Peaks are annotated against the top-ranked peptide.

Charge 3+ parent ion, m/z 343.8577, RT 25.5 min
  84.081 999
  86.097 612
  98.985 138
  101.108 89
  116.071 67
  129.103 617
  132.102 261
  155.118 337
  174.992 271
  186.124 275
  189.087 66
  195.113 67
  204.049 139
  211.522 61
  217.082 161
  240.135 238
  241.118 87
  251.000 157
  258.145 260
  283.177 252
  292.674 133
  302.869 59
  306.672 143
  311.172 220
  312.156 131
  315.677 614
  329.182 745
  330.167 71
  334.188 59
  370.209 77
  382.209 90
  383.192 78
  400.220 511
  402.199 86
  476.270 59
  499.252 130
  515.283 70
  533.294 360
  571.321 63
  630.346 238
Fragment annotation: immonium K-NH3 84.081; immonium L/I 86.097; a1+ 101.108; y1+ 132.102; GK internal 186.124; SE-CO internal 189.087; SE internal 217.082; b2-H2O+ 240.135; b2-NH3+ 241.118; b2+ 258.145; PGK internal 283.177; y6-H2O++ 306.672; b3-H2O+ 311.172; b3-NH3+ 312.156; y6++ 315.677; b3+ 329.182; y3-H2O+ 330.167; PGKS internal 370.209; b4-H2O+ 382.209; b4-NH3+ 383.192; b4+ 400.220; GKSE internal 402.199; y4+ 476.270; PGKSE internal 499.252; y5-H2O+ 515.283; y5+ 533.294; y6+ 630.346
Plausible peptides:
* KEAAPGKSEL [99%]
Modified residues: none
Chemical formula: C44H76N12O16
Monoisotopic mass: 1028.5502 Da
Explained intensity: 76%
Bond coverage: 6 of 9
Species: Homo sapiens

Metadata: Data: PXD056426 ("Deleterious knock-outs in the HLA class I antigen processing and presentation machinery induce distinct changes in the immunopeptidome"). The sample derives from Homo sapiens. No protease step here; the peptides were measured undigested. Tandem mass spectra were obtained on Q Exactive HF by means of HCD fragmentation.